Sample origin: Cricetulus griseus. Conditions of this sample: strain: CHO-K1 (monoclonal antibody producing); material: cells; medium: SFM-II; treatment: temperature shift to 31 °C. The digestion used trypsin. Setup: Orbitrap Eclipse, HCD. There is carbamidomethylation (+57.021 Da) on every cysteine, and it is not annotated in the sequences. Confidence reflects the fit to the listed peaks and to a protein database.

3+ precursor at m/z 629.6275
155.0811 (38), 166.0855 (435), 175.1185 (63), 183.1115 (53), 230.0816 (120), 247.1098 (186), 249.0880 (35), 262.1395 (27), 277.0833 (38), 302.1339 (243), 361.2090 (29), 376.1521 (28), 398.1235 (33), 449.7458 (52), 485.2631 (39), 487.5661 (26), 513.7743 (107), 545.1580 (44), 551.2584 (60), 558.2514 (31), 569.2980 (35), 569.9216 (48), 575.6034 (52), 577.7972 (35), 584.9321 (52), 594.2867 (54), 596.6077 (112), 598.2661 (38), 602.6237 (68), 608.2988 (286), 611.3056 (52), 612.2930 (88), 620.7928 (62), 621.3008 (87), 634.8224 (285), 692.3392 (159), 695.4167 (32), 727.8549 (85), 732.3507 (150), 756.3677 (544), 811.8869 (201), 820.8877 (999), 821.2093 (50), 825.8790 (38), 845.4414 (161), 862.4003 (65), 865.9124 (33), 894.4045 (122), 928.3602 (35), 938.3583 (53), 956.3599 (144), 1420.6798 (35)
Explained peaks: 175.1185 -> y1 | 183.1115 -> b2-CH4SO | 247.1098 -> b2 | 249.0880 -> M(+15.99)E-CO internal | 277.0833 -> M(+15.99)E internal | 376.1521 -> b3 | 449.7458 -> y8++ | 485.2631 -> y9++ | 513.7743 -> y10++ | 577.7972 -> y11++ | 596.6077 -> y17+++ | 608.2988 -> precursor-CH4SO+++ | 634.8224 -> y12++ | 692.3392 -> y13++ | 727.8549 -> y14++ | 756.3677 -> y15++ | 811.8869 -> y16-H2O++ | 820.8877 -> y16++ | 862.4003 -> y17-CH4SO++ | 894.4045 -> y17++
Likeliest peptide: VM(+15.99)EGADNQGAGEQGRPVR
Confidence in the match: almost certain, 99%
PTMs: oxidation on M2 | Precursor mass error: -5.0 ppm | Matched intensity: 59% | Bonds covered: 11 of 17 | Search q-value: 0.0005 | Precursor neutral mass: 1885.861 Da | Residues whose order the peaks leave open: G11-V17